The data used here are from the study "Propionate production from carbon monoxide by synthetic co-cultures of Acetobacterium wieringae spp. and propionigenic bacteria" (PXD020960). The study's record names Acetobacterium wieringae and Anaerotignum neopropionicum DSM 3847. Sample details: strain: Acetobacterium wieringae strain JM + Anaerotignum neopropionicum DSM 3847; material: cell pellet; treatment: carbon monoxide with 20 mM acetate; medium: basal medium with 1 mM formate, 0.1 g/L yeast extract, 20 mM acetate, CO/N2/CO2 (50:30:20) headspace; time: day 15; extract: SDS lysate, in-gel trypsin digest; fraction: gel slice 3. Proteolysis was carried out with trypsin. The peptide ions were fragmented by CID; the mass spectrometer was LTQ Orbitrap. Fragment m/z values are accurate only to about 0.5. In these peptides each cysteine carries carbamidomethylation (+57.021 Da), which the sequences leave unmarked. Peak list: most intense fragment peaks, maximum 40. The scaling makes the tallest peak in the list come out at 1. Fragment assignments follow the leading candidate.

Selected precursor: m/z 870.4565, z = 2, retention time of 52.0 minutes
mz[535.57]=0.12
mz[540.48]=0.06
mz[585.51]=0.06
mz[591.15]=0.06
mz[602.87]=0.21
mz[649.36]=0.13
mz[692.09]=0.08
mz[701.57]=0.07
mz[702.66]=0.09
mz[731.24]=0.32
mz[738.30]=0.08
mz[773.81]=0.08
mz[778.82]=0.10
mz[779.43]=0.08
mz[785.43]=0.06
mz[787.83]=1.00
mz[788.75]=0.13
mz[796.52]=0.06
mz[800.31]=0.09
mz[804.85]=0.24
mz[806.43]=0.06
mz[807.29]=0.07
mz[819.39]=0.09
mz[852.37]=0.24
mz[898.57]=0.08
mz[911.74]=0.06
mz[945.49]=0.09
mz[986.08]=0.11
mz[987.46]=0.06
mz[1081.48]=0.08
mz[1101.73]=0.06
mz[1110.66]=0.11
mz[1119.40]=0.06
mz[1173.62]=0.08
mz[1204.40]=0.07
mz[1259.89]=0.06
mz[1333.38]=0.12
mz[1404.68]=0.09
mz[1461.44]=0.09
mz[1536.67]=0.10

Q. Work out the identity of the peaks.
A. 649.36 y6 | 692.09 b6 | 731.24 y7-NH3 | 819.39 y8 | 1119.40 y11 | 1204.40 b11 | 1333.38 b12 | 1404.68 b13 | 1461.44 b14

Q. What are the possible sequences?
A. {"YQSLEATQAVLEAGIF": "probable"}

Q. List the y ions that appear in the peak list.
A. y6, y8 and y11.

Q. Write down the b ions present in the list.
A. b6, b11, b12, b13 and b14.